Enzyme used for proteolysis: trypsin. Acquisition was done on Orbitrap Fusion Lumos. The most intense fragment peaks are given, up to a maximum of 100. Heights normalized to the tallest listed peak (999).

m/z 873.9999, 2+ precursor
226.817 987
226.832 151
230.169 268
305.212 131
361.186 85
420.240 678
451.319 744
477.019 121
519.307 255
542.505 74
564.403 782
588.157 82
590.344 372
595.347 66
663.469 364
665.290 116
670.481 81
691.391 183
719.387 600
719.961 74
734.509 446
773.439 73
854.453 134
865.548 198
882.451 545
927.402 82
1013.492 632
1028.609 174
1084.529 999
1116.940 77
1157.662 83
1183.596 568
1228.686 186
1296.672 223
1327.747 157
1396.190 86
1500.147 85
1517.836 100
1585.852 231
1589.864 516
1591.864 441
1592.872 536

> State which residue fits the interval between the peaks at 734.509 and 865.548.
Subtraction gives 131.039, which matches the residue mass of methionine (M) (131.040).

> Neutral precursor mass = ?
The expression (m/z − 1.00728) × 2 evaluates to 1745.985 Da.

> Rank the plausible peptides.
[TMTpro]-DVAEYMAVLK[TMTpro] (0.99)

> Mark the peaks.
ion	m/z
intact tag	305.212
b_1	420.240
y_1	451.319
b_2	519.307
y_2	564.403
b_3	590.344
y_3	663.469
a_4	691.391
b_4	719.387
y_4	734.509
a_5	854.453
y_5	865.548
b_5	882.451
b_6	1013.492
y_6	1028.609
b_7	1084.529
y_7	1157.662
b_8	1183.596
y_8	1228.686
b_9	1296.672
y_9	1327.747

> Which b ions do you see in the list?
b1, b2, b3, b4, b5, b6, b7, b8 and b9.